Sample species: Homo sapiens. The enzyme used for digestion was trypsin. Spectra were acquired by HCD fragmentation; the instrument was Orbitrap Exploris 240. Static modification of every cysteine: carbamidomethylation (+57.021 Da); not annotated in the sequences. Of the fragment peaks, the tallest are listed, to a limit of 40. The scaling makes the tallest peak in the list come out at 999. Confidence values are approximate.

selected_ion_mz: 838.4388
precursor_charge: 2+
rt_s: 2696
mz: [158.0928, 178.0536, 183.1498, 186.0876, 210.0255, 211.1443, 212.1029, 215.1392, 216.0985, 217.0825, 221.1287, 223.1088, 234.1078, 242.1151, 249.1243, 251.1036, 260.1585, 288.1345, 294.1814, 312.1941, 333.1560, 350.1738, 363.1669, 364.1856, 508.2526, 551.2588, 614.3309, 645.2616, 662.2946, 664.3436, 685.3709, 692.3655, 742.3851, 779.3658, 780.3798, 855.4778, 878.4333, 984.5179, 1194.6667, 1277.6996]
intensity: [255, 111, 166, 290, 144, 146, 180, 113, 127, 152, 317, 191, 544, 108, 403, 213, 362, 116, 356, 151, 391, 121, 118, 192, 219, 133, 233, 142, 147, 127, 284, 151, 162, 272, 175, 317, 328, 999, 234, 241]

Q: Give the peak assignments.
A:
| m/z | ion |
|---|---|
| 984.5179 | b9 |
| 234.1078 | y2 |
| 249.1243 | int TF |
| 294.1814 | int PLT-H2O |
| 855.4778 | b8 |
| 221.1287 | int TF-CO |
| 685.3709 | b6 |
| 1277.6996 | b12-H2O |
| 1194.6667 | b11 |
| 614.3309 | b5 |
| 251.1036 | b2 |
| 364.1856 | b3 |
| 223.1088 | a2 |
| 183.1498 | int PL-CO |
| 742.3851 | b7 |
| 217.0825 | y2-NH3 |
| 692.3655 | y6 |
| 312.1941 | int PLT |
| 211.1443 | int PL |
| 216.0985 | y2-H2O |
| 350.1738 | int TFT |
| 363.1669 | y3-H2O |
| 215.1392 | int LT |

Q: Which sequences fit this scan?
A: SYLIHAGLEPLTFTN
Conf.: 99%

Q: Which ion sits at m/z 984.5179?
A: That's b9 at m/z 984.5179, in other words the first 9 residues (SYLIHAGLE), charge 1+.